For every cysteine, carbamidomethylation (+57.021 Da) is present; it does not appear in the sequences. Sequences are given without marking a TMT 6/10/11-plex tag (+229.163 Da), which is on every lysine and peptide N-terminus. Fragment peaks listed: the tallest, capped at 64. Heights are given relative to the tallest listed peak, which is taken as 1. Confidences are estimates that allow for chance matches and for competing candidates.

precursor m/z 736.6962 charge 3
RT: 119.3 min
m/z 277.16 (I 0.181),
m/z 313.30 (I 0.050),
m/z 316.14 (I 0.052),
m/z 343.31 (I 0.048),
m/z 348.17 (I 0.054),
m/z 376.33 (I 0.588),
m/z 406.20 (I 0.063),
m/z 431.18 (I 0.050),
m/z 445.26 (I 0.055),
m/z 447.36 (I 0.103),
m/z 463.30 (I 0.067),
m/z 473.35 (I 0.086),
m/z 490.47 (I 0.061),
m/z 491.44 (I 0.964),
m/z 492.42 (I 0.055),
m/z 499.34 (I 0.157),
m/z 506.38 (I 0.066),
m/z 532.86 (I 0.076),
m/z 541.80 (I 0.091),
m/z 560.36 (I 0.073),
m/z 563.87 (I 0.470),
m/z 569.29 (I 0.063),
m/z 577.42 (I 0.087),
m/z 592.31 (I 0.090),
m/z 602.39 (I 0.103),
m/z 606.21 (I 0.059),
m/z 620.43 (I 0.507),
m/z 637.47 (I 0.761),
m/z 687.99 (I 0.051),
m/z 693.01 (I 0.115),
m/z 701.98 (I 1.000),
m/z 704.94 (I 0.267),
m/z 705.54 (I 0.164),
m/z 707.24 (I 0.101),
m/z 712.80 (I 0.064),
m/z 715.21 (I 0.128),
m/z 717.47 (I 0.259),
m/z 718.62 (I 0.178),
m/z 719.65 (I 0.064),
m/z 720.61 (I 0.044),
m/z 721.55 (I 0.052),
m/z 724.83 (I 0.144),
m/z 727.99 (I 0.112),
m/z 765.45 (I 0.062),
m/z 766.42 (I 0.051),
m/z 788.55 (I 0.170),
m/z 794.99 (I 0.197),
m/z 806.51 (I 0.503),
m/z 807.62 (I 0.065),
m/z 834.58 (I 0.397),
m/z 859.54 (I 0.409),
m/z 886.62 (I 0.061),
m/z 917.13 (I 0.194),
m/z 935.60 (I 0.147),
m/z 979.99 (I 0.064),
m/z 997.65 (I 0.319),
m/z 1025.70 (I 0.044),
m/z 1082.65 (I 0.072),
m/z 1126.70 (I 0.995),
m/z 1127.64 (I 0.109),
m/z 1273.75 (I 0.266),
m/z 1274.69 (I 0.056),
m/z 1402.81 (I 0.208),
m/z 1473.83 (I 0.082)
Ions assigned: 343.31 b1, 376.33 y1, 473.35 y2-H2O, 491.44 y2, 492.42 y2 isotope, 499.34 b6++, 506.38 b2, 532.86 y7-H2O++, 541.80 y7++, 563.87 b7++, 577.42 b3, 602.39 y3-H2O, 620.43 y3, 637.47 b8++, 687.99 y9++, 693.01 b9-H2O++, 701.98 b9++, 705.54 b4, 717.47 y4-H2O, 788.55 y5-H2O, 794.99 b11++, 806.51 y5, 834.58 b5, 859.54 b12++, 917.13 b13++, 935.60 y6, 997.65 b6, 1082.65 y7, 1126.70 b7, 1127.64 b7 isotope, 1273.75 b8, 1274.69 b8 isotope, 1402.81 b9, 1473.83 b10
Hits:
1. LYAQEYEFEADEDK (confident, 99%)
PTMs: only the fixed ones | Elemental formula: C94[13C]8H148N18[15N]2O34 | Theoretical neutral mass: 2207.0676 Da | Error: -0.4 ppm | Explained intensity: 79% | Bond coverage: 13 of 13 | Source protein: Proline-rich protein 12 (PRR12, Q9ULL5)

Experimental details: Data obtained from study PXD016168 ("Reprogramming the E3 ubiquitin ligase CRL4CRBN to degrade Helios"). Species sampled: Homo sapiens. Experimental condition: run type: fraction series; strain: Jurkat; material: cells; health: T-cell acute lymphoblastic leukemia cell line; time: 4 hours; tmt channels: vehicle (DMSO) x3, ALV1 1 µM, ALV2 1 µM; fraction: 18. The proteins had been digested by trypsin. The peptide ions were fragmented by CID; the mass spectrometer was Orbitrap Fusion Lumos. Fragment masses are of low resolution, good to about 0.5 m/z.